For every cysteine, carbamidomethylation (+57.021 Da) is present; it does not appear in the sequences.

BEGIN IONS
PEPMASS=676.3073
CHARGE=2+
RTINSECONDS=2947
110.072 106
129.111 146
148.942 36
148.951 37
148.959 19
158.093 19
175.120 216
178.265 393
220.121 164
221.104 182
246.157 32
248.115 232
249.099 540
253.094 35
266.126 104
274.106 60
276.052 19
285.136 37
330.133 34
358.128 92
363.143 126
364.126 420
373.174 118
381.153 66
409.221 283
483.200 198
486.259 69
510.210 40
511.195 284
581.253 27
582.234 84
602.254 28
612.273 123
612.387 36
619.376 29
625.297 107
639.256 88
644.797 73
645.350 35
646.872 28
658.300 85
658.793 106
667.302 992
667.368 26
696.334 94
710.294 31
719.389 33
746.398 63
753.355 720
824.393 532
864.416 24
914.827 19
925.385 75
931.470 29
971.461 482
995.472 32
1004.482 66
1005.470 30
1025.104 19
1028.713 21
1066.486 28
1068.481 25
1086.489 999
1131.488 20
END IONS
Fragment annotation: {"175.120": "y1", "409.221": "y3", "625.297": "y5", "696.334": "y6", "753.355": "y7", "824.393": "y8", "971.461": "y9", "1086.489": "y10", "612.273": "y11++", "266.126": "b2", "381.153": "b3", "158.093": "y1-NH3", "1068.481": "y10-H2O", "248.115": "b2-H2O", "249.099": "b2-NH3", "363.143": "b3-H2O", "364.126": "b3-NH3", "510.210": "b4-H2O", "511.195": "b4-NH3", "581.253": "b5-H2O", "582.234": "b5-NH3", "639.256": "b6-NH3", "710.294": "b7-NH3", "925.385": "b9-H2O", "667.302": "p-H2O++", "253.094": "int HD", "110.072": "H immonium"}
Putative IDs:
  QHDFAGATDAYR | confident
Modified residues: none | Chemical formula: C58H82N18O20 | Calculated monoisotopic mass: 1350.5953 Da | Mass error: +3.5 ppm | Matched intensity: 74% | From protein: Hypothetical conserved protein (RHE_PE00189, Q2K0H8) | Taxon: Rhizobium etli | Precursor neutral mass: 1350.600 Da

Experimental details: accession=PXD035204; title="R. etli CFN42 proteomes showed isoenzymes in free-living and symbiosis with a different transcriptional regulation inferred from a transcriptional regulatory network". Derived from Rhizobium etli CFN 42. Experimental condition: strain: CFN42; material: bacteroids from root nodules; setting: symbiosis with Phaseolus vulgaris; time: 18 days post-inoculation. Digestion enzyme: trypsin. MS/MS on LTQ, fragmentation by HCD.